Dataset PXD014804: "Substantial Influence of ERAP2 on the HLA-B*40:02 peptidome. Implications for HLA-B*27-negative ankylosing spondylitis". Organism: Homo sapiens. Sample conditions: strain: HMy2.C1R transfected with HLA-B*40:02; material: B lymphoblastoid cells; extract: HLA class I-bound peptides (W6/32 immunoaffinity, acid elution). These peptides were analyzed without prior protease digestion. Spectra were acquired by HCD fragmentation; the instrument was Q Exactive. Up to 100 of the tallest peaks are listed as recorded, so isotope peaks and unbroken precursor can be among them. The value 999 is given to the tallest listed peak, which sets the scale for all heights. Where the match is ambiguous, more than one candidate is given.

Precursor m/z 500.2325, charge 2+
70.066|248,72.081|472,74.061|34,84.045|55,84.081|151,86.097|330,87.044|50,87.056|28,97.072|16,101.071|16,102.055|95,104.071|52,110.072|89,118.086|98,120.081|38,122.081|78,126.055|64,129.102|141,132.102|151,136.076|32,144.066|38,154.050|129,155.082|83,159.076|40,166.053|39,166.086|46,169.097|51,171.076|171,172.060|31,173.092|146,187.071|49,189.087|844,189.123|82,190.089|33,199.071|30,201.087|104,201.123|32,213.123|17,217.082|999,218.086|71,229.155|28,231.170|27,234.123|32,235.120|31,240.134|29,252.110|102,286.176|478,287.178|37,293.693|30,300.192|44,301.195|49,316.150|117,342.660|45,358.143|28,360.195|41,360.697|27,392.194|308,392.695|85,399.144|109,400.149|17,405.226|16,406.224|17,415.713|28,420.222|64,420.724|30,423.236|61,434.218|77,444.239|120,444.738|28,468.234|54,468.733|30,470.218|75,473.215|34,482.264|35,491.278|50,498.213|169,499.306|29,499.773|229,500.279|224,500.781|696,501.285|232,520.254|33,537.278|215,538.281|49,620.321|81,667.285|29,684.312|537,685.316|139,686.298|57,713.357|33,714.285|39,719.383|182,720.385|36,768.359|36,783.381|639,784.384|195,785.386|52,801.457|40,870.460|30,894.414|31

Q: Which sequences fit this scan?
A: SEVM(+15.99)NHPGL
Match confidence: high
Alternative assignments: none in contention

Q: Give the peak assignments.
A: imm(P) (70.066), imm(V) (72.081), imm(E-H2O) (84.045), imm(L/I) (86.097), imm(N) (87.056), imm(E) (102.055), imm(H) (110.072), y1 (132.102), int PG (155.082), a2 (189.087), y2 (189.123), a2 iso1 (190.089), b2-H2O (199.071), b2 (217.082), b2 iso1 (218.086), int HP (235.120), int NH (252.110), y3 (286.176), y3 iso1 (287.178), b3 (316.150), y6++ (342.660), y7-CH4SO++ (360.195), y7-CH4SO++ iso1 (360.697), y7++ (392.194), y7++ iso1 (392.695), int M(+15.99)NH (399.144), int M(+15.99)NH iso1 (400.149), y4-H2O (405.226), y4 (423.236), precursor-CH4SO++ (468.234), precursor-CH4SO++ iso1 (468.733), int VM(+15.99)NH (498.213), y5-NH3 (520.254), y5 (537.278), y5 iso1 (538.281), y6-NH3 (667.285), y6 (684.312), y6 iso1 (685.316), b6 (714.285), y7-CH4SO (719.383), y7-CH4SO iso1 (720.385), y7 (783.381), y7 iso1 (784.384), y7 iso2 (785.386), y8-H2O (894.414)